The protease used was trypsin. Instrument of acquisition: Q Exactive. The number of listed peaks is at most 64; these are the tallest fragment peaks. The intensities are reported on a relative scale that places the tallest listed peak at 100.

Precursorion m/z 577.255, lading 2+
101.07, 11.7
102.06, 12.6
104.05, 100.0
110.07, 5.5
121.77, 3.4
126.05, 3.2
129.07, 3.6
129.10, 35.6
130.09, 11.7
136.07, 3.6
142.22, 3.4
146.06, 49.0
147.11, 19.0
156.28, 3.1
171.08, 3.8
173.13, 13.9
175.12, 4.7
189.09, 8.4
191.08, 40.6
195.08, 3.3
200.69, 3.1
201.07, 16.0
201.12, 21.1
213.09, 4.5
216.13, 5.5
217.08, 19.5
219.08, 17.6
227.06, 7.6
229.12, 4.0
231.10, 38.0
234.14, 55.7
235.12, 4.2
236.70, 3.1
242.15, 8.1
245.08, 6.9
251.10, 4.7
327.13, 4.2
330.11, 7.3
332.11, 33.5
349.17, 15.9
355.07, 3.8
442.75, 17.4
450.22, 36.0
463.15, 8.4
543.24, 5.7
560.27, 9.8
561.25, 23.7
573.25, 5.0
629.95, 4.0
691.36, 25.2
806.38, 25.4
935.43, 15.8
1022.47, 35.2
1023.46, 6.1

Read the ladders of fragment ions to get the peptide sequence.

Given a precursor m/z of 577.255 and a charge of 2+, the neutral mass equals 1152.495 Da.

y series, read from the C-terminus, starting from water plus a proton (19.018):
y1 147.11: +128.09 = K
y2 234.14: +87.03 = S
y3 349.17: +115.03 = D
y4 450.22: +101.05 = T
y6 691.36: +241.14 = a gap that may be L/I + Q (this step gives no order)
y7 806.38: +115.02 = D
y8 935.43: +129.05 = E
y9 1022.47: +87.04 = S
Step from the final y ion to the whole peptide (MH+): 131.03 = M

Beginning at a proton (1.007), read the b ions from the N-terminus:
b2 219.08: +218.07 = a gap that may be A + M(+15.99), or M + S (this step gives no order)
b4 463.15: +244.07 = a gap that may be D + E, or M(+15.99) + P (this step gives no order)

These steps get as far as MSED[gap 241.14]TDSK, leaving the gaps open.

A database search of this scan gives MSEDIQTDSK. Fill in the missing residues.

The gap of 241.14 is IQ, calculated 241.143.
Total: 1152.497 Da calculated, 1152.495 Da from the precursor.

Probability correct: 99%
Annotated peaks: 101.07 immonium Q; 102.06 immonium E; 104.05 immonium M; 129.10 y_1-H2O+; 130.09 y_1-NH3+; 147.11 y_1+; 189.09 internal-SE-CO; 191.08 a_2+; 201.07 b_2-H2O+; 201.12 internal-DI-CO; 216.13 y_2-H2O+; 217.08 internal-SE; 219.08 b_2+; 227.06 internal-ED-H2O; 229.12 internal-DI; 234.14 y_2+; 242.15 internal-IQ; 245.08 internal-ED; 330.11 b_3-H2O+; 332.11 internal-SED; 349.17 y_3+; 450.22 y_4+; 463.15 b_4+; 560.27 y_5-H2O+; 561.25 y_5-NH3+; 691.36 y_6+; 806.38 y_7+; 935.43 y_8+; 1022.47 y_9+